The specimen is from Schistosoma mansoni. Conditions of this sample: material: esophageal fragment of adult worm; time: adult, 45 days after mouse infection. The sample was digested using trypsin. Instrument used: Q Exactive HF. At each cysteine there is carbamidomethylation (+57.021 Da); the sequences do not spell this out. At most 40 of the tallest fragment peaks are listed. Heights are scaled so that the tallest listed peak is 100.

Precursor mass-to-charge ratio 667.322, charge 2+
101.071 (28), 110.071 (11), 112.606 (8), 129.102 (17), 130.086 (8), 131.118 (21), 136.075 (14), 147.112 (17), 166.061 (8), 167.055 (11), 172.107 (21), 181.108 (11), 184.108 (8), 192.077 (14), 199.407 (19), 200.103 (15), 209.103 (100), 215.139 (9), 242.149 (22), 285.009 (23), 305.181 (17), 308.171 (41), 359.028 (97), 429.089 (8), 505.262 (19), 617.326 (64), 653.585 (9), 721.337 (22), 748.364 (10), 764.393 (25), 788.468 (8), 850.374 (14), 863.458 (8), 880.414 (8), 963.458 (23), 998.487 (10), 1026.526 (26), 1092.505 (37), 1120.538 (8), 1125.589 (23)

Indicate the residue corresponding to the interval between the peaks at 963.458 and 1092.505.
The distance between the peaks is 129.047, which fits the residue mass of glutamate (E), 129.043.

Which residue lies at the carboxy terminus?
Lysine (K).

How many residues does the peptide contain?
Number of residues: 12.

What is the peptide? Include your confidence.
IQELESEAESAK (prob. 0.90)

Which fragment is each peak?
Imm-Q (101.071) | y1-H2O (129.102) | y1-NH3 (130.086) | y1 (147.112) | b2 (242.149) | y3 (305.181) | y5 (505.262) | y7 (721.337) | y8 (850.374) | y9 (963.458) | y10 (1092.505)
Likely also present: AHVYVFPSQGTK/2 at m/z 667.35, with b2 (209.103) | b3 (308.171) | y6 (617.326) | y7 (764.393) | y8 (863.458) | y9 (1026.526) | y10 (1125.589)